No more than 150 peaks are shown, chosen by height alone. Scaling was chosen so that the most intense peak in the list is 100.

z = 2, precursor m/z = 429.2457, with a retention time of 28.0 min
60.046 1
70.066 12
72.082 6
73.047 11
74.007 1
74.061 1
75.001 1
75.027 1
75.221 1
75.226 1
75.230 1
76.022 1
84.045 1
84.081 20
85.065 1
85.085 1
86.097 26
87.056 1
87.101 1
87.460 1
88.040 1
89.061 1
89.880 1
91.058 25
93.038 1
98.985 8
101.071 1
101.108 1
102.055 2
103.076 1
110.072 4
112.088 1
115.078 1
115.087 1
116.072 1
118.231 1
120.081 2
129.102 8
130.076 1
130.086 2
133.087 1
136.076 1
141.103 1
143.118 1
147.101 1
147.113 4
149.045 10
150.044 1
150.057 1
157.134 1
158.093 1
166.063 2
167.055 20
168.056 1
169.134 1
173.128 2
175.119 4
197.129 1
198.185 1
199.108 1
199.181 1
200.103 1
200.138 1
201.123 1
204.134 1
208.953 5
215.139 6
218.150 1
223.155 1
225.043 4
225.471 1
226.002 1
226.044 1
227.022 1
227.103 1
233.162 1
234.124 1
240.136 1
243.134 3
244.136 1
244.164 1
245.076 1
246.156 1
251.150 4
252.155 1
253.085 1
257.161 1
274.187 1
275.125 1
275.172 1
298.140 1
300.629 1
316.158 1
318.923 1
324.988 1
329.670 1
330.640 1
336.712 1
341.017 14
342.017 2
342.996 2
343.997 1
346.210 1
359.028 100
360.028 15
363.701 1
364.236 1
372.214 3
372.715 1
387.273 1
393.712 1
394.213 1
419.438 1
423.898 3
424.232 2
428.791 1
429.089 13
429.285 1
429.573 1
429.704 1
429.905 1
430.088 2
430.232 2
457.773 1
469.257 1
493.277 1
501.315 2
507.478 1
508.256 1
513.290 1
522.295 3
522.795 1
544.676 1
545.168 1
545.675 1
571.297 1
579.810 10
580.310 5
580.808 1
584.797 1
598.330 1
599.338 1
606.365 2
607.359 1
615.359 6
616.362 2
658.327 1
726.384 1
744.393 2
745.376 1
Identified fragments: [(175.12, "y1"), (274.19, "y2"), (387.27, "y3"), (501.32, "y5"), (615.36, "y6"), (744.39, "y7"), (243.13, "b2"), (158.09, "y1-NH3"), (257.16, "y2-NH3"), (598.33, "y6-NH3"), (726.38, "y7-H2O"), (363.70, "y7-H2O²⁺"), (215.14, "a2"), (72.08, "imm V"), (84.05, "imm E-H2O"), (86.10, "imm L/I"), (87.06, "imm N"), (102.06, "imm E"), (112.09, "imm R-NH3"), (87.10, "imm L/I M+1"), (244.14, "b2 M+1"), (599.34, "y6-NH3 M+1"), (616.36, "y6 M+1")]
Assignment: LENGGLVR [highly likely]
Modified residues: none
Chemical formula: C36H64N12O12
Calculated monoisotopic mass: 856.4767 Da
Bonds covered: 6 of 7
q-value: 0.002
Source protein: ORC ubiquitin ligase 1 (OBI1, Q5W0B1)
Residues: 190-197
Protein's organism: Homo sapiens
Observed mass: 856.477 Da
Likely also present: IHIFAQK (2+), giving y1 147.11, b2 251.15, y2 275.17, y3 346.21, b3 364.24, y4 493.28, y5 606.37

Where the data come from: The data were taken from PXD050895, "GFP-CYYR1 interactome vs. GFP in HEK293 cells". The sample derives from Homo sapiens. Sample conditions: strain: HEK293; material: cell lysate; extract: GFP-Trap affinity pull-down. The sample was digested using trypsin. Instrument: Q Exactive HF-X; fragmentation: HCD.